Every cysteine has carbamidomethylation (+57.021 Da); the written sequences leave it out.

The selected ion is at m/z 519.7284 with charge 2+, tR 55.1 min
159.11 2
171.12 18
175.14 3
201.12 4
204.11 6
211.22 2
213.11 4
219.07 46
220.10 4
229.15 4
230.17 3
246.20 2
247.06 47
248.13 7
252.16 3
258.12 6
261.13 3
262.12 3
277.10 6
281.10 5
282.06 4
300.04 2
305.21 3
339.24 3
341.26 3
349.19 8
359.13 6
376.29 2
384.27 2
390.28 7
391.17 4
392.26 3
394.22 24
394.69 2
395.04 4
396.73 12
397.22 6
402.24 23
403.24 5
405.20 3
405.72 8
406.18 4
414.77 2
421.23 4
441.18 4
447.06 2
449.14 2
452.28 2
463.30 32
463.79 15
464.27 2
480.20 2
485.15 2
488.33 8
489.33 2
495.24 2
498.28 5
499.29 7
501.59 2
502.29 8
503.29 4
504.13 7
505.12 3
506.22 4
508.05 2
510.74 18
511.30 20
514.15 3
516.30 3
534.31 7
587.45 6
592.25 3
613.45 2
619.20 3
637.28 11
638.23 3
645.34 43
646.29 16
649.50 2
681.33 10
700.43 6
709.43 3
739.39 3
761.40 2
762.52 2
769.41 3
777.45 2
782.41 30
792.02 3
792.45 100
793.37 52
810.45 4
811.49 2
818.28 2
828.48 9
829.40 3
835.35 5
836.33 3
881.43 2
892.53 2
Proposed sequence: DMFENPTGK, 99%
Modifications: none
Theoretical neutral mass: 1037.4488 Da
Precursor error: -6.3 ppm
Bond coverage: 6 of 8
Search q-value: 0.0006
Observed mass: 1037.442 Da
Residues the ladder does not order: D1-M2, G8-K9
Interpreted peaks: 204.11 (y2), 305.21 (y3), 402.24 (y4), 516.30 (y5), 645.34 (y6), 792.45 (y7), 396.73 (y7++), 247.06 (b2), 394.22 (b3), 637.28 (b5), 835.35 (b7), 384.27 (y4-H2O), 498.28 (y5-H2O), 499.29 (y5-NH3), 229.15 (b2-H2O), 219.07 (a2), 510.74 (precursor-H2O++), 403.24 (y4 isotope), 638.23 (b5 isotope), 646.29 (y6 isotope), 793.37 (y7 isotope), 836.33 (b7 isotope)

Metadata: Organism(s): Prymnesium parvum. Conditions of this sample: strain: 12B1; material: lyophilized cell pellet; extract: tryptic peptides (urea/SDS lysate). Proteolysis was carried out with trypsin. The measurements used Orbitrap Fusion as the mass spectrometer and CID for fragmentation. Fragments were measured at unit resolution, so match them within 0.5 m/z.